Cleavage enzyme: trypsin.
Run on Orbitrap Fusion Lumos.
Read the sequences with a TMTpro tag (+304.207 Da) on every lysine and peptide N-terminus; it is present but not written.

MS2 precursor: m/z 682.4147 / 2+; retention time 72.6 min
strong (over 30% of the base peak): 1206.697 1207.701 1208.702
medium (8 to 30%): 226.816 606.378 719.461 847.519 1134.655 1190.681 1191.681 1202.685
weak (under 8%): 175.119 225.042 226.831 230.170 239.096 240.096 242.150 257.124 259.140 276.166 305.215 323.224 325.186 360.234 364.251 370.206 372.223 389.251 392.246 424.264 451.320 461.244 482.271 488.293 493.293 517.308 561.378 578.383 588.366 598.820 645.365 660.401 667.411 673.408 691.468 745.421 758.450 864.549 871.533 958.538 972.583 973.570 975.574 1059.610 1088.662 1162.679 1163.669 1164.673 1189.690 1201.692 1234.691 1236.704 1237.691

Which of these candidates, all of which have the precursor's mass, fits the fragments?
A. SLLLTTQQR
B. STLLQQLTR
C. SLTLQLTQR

B.

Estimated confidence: very high
Peak labels: 175.12 [y1], 276.17 [y2], 389.25 [y3], 517.31 [y4], 645.37 [y5], 758.45 [y6], 871.53 [y7], 972.58 [y8], 392.25 [b1], 493.29 [b2], 606.38 [b3], 719.46 [b4], 847.52 [b5], 975.57 [b6], 1088.66 [b7], 259.14 [y2-NH3], 372.22 [y3-NH3], 588.37 [b3-H2O], 364.25 [a1], 578.38 [a3], 691.47 [a4], 673.41 [p-H2O^2+], 370.21 [internal LQQ], 305.22 [tag ion]